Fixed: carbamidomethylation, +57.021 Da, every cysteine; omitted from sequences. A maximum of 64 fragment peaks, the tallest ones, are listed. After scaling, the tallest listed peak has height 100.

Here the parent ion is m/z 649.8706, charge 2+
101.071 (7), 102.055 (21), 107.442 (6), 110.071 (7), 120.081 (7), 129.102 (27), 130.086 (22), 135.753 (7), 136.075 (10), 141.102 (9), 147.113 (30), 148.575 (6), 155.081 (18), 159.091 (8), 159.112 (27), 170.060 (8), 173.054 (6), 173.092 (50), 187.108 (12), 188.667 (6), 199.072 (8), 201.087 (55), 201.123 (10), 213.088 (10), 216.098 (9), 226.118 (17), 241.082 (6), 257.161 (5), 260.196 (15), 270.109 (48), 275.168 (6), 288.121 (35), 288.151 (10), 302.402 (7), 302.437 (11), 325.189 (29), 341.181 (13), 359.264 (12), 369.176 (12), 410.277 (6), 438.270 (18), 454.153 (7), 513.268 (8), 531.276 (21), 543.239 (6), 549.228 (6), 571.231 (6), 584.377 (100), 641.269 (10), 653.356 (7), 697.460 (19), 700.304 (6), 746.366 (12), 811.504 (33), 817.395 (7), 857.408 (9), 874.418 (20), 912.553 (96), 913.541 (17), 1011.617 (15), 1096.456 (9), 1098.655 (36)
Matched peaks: 147.11 [y1] | 260.20 [y2] | 359.26 [y3] | 584.38 [y5] | 697.46 [y6] | 811.50 [y7] | 912.55 [y8] | 1011.62 [y9] | 1098.66 [y10] | 201.09 [b2] | 288.12 [b3] | 129.10 [y1-18] | 130.09 [y1-17] | 270.11 [b3-18] | 369.18 [b4-18] | 173.09 [a2] | 159.11 [int. SV-28] | 187.11 [int. SV] | 201.12 [int. VT] | 216.10 [int. TN] | 226.12 [int. PQ] | 325.19 [int. NLP] | 438.27 [int. LPQV] | 101.07 [Imm-Q] | 102.06 [Imm-E]
Top hit: AESVTNLPQVIK
Conf.: 99%
Modifications: none; Formula: C57H99N15O19; Theoretical neutral mass: 1297.7242 Da; Error: +1.9 ppm; Explained intensity: 69%; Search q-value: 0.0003; Source protein: Complement component C7 (C7, P10643); Specificity: one end was not made by the enzyme; Order taken from the database: A1-E2, P8-Q9

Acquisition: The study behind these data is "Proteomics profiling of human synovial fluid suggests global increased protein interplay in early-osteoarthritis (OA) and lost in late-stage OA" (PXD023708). Biological source: Homo sapiens. The study profiles the synovial fluid proteome of patients with late-stage knee osteoarthritis (arthroplasty), early knee osteoarthritis (arthroscopy for degenerative meniscal tear) and deceased controls without knee osteoarthritis. It examines differential expression and protein co-expression across the groups. Samples were measured mainly by data-independent acquisition, with some data-dependent runs. Hyaluronidase treatment, MARS Hu7 depletion, reduction/alkylation, ethanol precipitation, trypsin digestion, 30 kDa filter and C18 cleanup, iRT spike-in; EASY-nLC 1000 nano C18 125 min gradient on Q Exactive HF-X, DIA and DDA. Sample conditions: material: synovial fluid; clinical group: knee osteoarthritis. Digestion protease: trypsin. MS/MS on Q Exactive HF-X, fragmentation by HCD.